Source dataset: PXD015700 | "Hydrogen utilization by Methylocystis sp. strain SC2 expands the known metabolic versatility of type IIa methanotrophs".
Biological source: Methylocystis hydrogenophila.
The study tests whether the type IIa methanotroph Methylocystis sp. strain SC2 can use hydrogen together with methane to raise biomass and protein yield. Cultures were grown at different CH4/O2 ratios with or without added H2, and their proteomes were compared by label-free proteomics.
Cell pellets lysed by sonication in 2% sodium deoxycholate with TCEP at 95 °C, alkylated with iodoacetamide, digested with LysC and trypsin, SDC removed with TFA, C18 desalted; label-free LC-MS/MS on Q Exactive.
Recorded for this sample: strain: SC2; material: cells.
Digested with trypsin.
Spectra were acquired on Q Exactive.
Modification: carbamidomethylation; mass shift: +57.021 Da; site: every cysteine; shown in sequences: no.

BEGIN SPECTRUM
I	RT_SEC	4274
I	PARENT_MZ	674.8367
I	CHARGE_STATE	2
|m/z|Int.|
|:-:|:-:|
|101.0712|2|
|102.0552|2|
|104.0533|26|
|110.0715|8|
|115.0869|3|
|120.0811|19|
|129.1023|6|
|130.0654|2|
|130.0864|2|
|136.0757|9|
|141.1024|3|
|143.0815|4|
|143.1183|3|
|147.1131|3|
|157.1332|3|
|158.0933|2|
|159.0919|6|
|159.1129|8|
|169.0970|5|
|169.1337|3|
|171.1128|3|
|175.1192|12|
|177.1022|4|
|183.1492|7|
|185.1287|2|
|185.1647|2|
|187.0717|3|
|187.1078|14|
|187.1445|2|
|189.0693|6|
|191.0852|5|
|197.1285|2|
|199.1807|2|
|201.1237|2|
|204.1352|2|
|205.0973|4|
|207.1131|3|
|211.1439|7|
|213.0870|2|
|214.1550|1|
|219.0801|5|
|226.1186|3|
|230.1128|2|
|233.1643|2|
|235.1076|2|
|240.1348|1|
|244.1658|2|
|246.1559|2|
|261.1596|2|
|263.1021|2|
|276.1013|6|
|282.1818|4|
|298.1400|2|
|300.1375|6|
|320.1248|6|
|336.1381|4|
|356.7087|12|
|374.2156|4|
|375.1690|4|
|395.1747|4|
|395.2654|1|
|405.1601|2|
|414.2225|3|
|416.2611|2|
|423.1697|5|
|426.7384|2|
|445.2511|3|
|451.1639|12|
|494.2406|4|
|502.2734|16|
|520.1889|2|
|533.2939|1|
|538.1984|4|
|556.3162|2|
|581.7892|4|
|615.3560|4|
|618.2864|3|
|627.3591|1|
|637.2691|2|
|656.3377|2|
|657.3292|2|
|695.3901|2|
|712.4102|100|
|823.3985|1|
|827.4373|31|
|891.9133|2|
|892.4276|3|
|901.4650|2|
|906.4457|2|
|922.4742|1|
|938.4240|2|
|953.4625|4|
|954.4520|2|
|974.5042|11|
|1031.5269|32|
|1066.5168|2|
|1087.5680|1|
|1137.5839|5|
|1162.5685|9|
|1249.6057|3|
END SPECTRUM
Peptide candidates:
1) VSMGFDPLGAQAR: 99%
PTMs: none
Elemental formula: C58H93N17O18S
Intensity explained: 73%
Order taken from the database: none
What each peak is: 712.4102 y7 | 1031.5269 y10 | 827.4373 y8 | 104.0533 Imm-M | 120.0811 Imm-F | 502.2734 y5 | 187.1078 b2 | 175.1192 y1 | 451.1639 int(MGFD) | 356.7087 y7 2+ | 974.5042 y9 | 1162.5685 y11 | 159.1129 a2 | 211.1439 int(PL) | 183.1492 int(PL-CO) | 276.1013 int(SMG) | 189.0693 int(MG) | 320.1248 int(GFD) | 300.1375 b3-H2O | 219.0801 int(SM) | 191.0852 int(SM-CO) | 423.1697 int(SMGF) | 169.0970 b2-H2O | 615.3560 y6 | 375.1690 b4 | 177.1022 int(GF-CO) | 374.2156 y3 | 581.7892 y11 2+ | 205.0973 int(GF) | 336.1381 int(MGF) | 1249.6057 y12 | 445.2511 y4 | 414.2225 y8 2+ | 171.1128 int(LG) | 143.1183 int(LG-CO) | 246.1559 y2 | 235.1076 int(FD-CO) | 637.2691 b6 | 101.0712 Imm-Q | 158.0933 y1-NH3 | 695.3901 y7-NH3 | 263.1021 int(FD) | 213.0870 int(DP)